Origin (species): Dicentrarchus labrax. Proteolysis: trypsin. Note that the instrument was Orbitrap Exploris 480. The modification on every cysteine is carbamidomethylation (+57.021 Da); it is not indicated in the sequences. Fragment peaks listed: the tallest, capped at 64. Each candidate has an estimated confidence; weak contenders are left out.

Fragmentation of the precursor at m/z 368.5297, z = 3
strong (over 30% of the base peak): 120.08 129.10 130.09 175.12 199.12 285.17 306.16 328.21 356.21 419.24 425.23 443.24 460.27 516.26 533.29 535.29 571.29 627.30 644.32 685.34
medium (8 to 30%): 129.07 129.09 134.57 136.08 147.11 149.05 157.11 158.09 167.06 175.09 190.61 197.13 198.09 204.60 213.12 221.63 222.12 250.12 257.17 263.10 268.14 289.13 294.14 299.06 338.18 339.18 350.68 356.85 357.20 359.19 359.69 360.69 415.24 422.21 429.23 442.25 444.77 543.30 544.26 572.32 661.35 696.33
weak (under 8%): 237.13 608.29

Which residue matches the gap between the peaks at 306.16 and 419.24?
The residue mass of leucine or isoleucine (L/I) is 113.08, which matches the gap of 113.08.

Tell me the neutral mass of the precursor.
1102.567 Da, the result of (m/z minus 1.00728) times 3.

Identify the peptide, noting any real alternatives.
#1 RQASQNLMR: secure

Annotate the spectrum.
  134.57 b2-NH3++
  157.11 y1-H2O+
  158.09 y1-NH3+
  175.12 y1+
  213.12 b4-H2O++
  222.12 b4++
  257.17 a2+
  268.14 b2-NH3+
  285.17 b2+
  289.13 y2-NH3+
  306.16 y2+
  328.21 a3+
  339.18 b3-NH3+
  356.21 b3+
  415.24 a4+
  419.24 y3+
  425.23 b4-H2O+
  443.24 b4+
  516.26 y4-NH3+
  533.29 y4+
  543.30 a5+
  571.29 b5+
  644.32 y5-NH3+
  661.35 y5+
  685.34 b6+

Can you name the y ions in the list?
y1, y2, y3, y4 and y5.